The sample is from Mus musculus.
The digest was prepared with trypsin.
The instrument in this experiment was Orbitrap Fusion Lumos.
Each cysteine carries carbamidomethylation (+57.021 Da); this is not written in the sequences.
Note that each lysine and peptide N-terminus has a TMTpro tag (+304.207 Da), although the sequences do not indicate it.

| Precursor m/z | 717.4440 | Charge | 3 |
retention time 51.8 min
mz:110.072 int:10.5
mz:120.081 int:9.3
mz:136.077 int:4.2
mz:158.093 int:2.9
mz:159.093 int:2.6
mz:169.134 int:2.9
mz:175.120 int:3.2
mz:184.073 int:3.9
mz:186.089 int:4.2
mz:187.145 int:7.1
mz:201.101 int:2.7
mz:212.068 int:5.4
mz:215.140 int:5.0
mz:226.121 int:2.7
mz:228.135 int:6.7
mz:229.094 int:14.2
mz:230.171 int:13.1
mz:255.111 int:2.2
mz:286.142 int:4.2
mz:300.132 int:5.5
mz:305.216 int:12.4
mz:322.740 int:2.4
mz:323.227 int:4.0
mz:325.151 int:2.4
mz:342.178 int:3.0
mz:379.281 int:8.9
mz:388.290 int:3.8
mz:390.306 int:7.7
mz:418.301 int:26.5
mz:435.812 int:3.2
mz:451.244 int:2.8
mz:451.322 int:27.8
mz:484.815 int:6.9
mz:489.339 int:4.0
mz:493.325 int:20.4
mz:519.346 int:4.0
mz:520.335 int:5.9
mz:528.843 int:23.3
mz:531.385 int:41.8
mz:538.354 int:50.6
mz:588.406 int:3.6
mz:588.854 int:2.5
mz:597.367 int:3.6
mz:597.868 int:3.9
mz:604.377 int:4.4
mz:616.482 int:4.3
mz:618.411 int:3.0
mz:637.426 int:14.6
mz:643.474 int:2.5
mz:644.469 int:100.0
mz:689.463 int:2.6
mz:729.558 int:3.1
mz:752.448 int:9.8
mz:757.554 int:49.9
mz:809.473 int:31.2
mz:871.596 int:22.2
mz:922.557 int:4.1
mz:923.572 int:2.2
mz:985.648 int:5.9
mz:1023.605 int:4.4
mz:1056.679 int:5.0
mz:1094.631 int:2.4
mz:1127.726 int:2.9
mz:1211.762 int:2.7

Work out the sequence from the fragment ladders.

Precursor at m/z 717.4440 and 3+, hence neutral mass 2149.310 Da.

Stepping through the y ions from the C-terminus, beginning from water plus a proton (19.018):
y1 451.322: +432.304 = K(+304.21)
y2 538.354: +87.032 = S
y3 637.426: +99.072 = V
y4 752.448: +115.022 = D
y5 809.473: +57.025 = G
y6 922.557: +113.084 = L/I
y7 1023.605: +101.048 = T
Intact peptide (MH+) less the final y ion: 1126.71 = a stretch of undetermined residues

Beginning at a proton (1.007), read the b ions from the N-terminus:
b1 418.301: +417.294 = L/I with the terminal +304.21
b2 531.385: +113.084 = L/I
b3 644.469: +113.084 = L/I
b4 757.554: +113.085 = L/I
b5 871.596: +114.042 = N
b6 985.648: +114.052 = N
b7 1056.679: +71.031 = A

The complement of y 1023.605 lies 71.04 from b 1056.679: A

It matches LLLINNAATLGDVSK, which is 2149.297 Da by calculation. Telling L from I takes more than these masses.

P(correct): 99%
Peaks accounted for:
- b3, 644.469
- y2, 538.354
- b4, 757.554
- b2, 531.385
- y5, 809.473
- y1, 451.322
- b1, 418.301
- b5, 871.596
- y3, 637.426
- internal-NN, 229.094
- intact tag, 305.216
- y4, 752.448
- a1, 390.306
- internal-TL-CO, 187.145
- internal-IN, 228.135
- b6, 985.648
- internal-NNA, 300.132
- b7, 1056.679
- internal-TL, 215.140
- y7, 1023.605
- internal-LGD, 286.142
- internal-NA, 186.089
- y6, 922.557
- a4, 729.558
- internal-INN, 342.178
- internal-NA-CO, 158.093
- internal-NN-CO, 201.101